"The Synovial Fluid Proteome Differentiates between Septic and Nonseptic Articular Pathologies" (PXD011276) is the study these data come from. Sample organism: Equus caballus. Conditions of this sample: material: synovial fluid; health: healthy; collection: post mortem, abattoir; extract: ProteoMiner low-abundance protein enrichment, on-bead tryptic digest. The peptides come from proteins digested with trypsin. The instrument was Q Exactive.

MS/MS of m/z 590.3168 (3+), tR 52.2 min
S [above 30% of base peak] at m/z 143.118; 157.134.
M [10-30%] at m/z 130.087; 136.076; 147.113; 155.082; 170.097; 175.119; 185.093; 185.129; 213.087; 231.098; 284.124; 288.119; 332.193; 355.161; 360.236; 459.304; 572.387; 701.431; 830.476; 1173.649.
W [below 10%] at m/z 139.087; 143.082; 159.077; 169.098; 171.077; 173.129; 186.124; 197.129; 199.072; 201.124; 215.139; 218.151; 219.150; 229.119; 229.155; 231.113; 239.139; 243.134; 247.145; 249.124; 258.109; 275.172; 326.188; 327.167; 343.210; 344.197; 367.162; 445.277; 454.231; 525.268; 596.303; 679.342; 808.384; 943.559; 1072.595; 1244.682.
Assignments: 175.12 is y1 +R | 360.24 is y3 +GK | 459.30 is y4 +V | 572.39 is y5 +L | 701.43 is y6 +E | 830.48 is y7 +E | 943.56 is y8 +L | 1072.60 is y9 +E | 1173.65 is y10 +T | 1244.68 is y11 +A | 454.23 is b4 | 525.27 is b5 +A | 596.30 is b6 +A | 343.21 is y3-NH3 | 679.34 is b7-H2O | 808.38 is b8-H2O | 143.12 is a1 | 143.08 is int(AA) | 185.09 is int(PD-CO) | 186.12 is int(GK) | 213.09 is int(PD) | 215.14 is int(EL-CO) | 231.10 is int(TE) | 243.13 is int(EL) | 258.11 is int(DAA) | 284.12 is int(PDA) | 355.16 is int(PDAA)
Rank 1: [+57.0215]-LPDAAATELEELVGKR
Assignment confidence: 40%